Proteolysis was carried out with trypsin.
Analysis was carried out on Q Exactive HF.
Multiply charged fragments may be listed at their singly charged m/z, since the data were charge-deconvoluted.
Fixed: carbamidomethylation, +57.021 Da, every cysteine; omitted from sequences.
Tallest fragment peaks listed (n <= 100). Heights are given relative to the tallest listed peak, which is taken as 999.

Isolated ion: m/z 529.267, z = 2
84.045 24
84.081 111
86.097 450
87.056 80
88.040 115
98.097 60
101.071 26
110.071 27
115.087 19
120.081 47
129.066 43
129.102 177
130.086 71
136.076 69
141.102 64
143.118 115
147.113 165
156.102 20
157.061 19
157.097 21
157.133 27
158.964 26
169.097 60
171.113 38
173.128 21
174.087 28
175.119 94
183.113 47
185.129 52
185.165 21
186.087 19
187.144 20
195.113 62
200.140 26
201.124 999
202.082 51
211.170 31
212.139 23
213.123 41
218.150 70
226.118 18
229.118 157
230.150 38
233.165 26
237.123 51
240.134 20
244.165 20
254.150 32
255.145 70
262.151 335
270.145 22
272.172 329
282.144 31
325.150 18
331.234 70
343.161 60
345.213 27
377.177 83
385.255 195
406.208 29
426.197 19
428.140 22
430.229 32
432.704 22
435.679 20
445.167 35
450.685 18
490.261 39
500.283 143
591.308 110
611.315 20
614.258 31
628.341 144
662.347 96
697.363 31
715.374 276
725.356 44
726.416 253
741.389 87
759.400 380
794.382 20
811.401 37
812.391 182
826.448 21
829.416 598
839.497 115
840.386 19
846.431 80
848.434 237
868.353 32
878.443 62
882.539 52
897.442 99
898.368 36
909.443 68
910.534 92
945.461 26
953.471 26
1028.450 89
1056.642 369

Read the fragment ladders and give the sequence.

The precursor at m/z 529.267, charge 2+, has a neutral mass of 1056.519 Da.

y ladder, starting at 19.018 for water plus a proton, read from the C-terminus:
y1 175.119: +156.101 = R
y2 272.172: +97.053 = P
y3 385.255: +113.083 = L/I
y4 500.283: +115.028 = D
y5 628.341: +128.058 = Q
y6 715.374: +87.033 = S
y7 829.416: +114.042 = N
MH+ minus the last y ion: 228.11 = tentatively D + L/I, or E + V, or M + P, order unknown

For the b series, read from the N-terminus and start from a proton (1.007):
b2 229.118: +228.111 = tentatively D + L/I, or E + V, or M + P, order unknown
b3 343.161: +114.043 = N

That gives [gap 228.111]NSQDLPR; these steps do not settle the rest. Mass does not tell L from I, so L stands for either.

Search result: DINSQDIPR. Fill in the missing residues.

DI weighs 228.111, for the gap of 228.111.
Its calculated mass is 1056.520 Da, and the precursor gives 1056.519.

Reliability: 0.99
Matched peaks: 84.045 is imm(Q-NH3); 86.097 is imm(L/I); 87.056 is imm(N); 88.040 is a1; 101.071 is imm(Q); 174.087 is int NS-CO; 175.119 is y1; 201.124 is a2; 202.082 is int NS; 229.118 is b2; 255.145 is y2-NH3; 272.172 is y2; 325.150 is b3-H2O; 343.161 is b3; 385.255 is y3; 406.208 is y7-H2O++; 445.167 is int NSQD; 500.283 is y4; 611.315 is y5-NH3; 628.341 is y5; 697.363 is y6-H2O; 715.374 is y6; 811.401 is y7-H2O; 812.391 is y7-NH3; 829.416 is y7